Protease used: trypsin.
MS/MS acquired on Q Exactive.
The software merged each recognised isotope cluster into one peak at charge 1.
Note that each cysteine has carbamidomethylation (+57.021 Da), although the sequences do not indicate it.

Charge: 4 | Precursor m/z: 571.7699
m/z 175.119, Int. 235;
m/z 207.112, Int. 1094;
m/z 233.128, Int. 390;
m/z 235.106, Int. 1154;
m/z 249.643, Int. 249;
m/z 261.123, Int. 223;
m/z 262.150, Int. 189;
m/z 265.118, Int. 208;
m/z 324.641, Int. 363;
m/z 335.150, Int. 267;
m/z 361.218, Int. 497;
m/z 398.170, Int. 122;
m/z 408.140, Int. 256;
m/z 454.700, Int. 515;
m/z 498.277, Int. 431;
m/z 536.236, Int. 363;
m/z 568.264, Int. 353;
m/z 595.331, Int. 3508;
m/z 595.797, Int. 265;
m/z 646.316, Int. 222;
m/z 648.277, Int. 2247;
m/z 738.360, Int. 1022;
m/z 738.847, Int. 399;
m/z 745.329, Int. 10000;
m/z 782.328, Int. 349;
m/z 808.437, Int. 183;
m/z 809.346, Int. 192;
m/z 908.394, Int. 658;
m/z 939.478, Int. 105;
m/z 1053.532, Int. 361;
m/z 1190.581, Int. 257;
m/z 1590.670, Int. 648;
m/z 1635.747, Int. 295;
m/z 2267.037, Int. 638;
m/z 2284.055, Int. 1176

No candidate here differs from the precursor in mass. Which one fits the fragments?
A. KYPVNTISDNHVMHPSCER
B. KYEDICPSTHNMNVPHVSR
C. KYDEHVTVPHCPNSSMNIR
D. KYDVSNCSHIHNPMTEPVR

(B)

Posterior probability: 0.99
Ions assigned:
175.119: y1
262.150: y2
361.218: y3
498.277: y4
249.643: y4++
595.331: y5
808.437: y7
939.478: y8
1053.532: y9
1190.581: y10
595.797: y10++
646.316: y11++
738.360: y13++
1635.747: y14
536.236: b4
809.346: b6
1590.670: b13
2284.055: precursor
408.140: YED internal